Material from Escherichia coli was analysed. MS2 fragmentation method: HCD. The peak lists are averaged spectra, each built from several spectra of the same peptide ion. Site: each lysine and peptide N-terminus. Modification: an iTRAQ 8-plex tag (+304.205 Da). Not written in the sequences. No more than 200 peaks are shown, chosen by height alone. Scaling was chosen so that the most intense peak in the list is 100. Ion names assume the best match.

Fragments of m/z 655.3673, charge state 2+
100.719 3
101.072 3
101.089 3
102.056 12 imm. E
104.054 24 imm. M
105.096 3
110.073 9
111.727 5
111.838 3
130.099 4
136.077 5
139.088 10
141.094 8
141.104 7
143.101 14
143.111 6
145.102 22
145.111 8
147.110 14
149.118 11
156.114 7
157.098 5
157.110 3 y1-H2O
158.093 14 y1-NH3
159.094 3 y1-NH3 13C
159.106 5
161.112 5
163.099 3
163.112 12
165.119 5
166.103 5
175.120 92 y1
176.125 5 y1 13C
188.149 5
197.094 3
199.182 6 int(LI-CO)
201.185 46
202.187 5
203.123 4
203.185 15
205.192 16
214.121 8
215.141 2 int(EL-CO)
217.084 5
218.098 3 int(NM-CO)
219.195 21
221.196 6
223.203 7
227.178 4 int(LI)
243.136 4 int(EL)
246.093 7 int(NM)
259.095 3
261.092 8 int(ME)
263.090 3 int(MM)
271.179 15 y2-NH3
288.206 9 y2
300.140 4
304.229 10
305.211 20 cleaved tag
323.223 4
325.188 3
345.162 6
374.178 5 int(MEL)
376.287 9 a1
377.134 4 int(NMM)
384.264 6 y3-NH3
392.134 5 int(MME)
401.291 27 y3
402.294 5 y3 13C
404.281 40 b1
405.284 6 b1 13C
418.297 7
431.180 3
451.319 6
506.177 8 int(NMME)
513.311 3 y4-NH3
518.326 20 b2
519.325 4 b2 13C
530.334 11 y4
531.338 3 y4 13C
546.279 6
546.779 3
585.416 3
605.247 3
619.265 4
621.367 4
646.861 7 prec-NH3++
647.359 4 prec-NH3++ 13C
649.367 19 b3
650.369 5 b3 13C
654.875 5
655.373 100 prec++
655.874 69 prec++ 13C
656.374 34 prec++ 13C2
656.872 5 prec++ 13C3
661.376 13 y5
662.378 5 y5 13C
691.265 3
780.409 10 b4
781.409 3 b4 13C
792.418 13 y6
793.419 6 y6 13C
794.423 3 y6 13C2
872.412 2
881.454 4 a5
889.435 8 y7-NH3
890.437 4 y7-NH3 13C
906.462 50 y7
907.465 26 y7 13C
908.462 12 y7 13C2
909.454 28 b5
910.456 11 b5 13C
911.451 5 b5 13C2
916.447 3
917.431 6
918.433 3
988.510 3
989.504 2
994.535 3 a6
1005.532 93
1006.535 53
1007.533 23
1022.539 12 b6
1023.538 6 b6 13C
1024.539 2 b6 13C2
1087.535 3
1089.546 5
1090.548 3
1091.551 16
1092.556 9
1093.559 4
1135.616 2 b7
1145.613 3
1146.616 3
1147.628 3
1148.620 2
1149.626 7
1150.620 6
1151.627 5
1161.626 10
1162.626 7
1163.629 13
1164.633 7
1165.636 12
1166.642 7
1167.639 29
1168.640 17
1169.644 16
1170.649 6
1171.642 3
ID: VNMMELIR (almost certain)
Molecular formula: C49[13C]7H100N15[15N]O15S2
Theoretical neutral mass: 1308.7201 Da
Intensity explained: 52%
Species: Escherichia coli
Residues the ladder does not order: none